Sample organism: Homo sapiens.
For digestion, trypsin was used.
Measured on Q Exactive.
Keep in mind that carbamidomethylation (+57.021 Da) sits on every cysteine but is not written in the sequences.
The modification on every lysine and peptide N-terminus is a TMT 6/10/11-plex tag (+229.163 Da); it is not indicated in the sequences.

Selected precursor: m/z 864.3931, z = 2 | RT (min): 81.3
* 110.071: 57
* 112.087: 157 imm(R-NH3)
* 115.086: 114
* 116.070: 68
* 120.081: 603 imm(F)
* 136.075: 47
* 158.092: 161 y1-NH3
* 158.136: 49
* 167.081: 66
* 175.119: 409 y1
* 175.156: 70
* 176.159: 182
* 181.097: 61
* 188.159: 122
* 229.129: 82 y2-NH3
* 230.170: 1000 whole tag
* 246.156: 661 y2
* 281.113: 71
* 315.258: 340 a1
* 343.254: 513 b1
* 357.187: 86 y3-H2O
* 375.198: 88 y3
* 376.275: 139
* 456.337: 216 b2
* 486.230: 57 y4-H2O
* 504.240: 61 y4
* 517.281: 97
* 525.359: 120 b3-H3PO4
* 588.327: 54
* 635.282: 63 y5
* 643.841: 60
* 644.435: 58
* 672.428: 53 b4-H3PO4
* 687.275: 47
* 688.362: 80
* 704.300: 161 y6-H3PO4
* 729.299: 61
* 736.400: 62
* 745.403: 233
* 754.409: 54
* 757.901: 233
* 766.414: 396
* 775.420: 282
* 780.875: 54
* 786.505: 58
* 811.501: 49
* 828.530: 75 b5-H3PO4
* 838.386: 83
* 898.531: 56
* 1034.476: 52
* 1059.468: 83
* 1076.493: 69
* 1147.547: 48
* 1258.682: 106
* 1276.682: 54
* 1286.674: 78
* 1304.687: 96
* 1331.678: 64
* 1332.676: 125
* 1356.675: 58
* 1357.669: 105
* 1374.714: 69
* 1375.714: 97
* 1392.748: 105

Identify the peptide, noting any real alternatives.
LLS[+79.9663]FRS[+79.9663]MEEAR (firm)